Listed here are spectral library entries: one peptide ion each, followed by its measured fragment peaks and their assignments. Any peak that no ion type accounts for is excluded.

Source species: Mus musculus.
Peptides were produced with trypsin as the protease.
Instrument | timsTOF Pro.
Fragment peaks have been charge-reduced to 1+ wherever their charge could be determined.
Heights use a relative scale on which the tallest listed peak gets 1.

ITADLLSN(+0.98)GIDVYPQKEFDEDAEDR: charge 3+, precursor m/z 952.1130
383.189 (0.07) (b_4-H2O)
401.198 (0.09) (b_4)
496.274 (0.10) (b_5-H2O)
514.286 (0.31) (b_5)
627.373 (0.11) (b_6)
734.285 (0.04) (y_6)
739.828 (0.22) (y_12²⁺)
1013.439 (0.04) (y_17²⁺)
1062.443 (0.06) (y_18-NH3²⁺)
1105.487 (0.05) (y_19-H2O²⁺)
1125.447 (0.04) (y_9)
1183.062 (0.05) (b_21²⁺)
1227.578 (0.05) (y_21²⁺)
1320.594 (0.08) (y_23²⁺)
1321.105 (0.15) (y_23²⁺ 13C)
1371.135 (0.06) (y_24²⁺)
1855.799 (0.11) (y_15)
1968.881 (0.04) (y_16)
2140.920 (0.43) (y_18)
2227.955 (1.00) (y_19)
2341.050 (0.64) (y_20)
Certainty: 0.95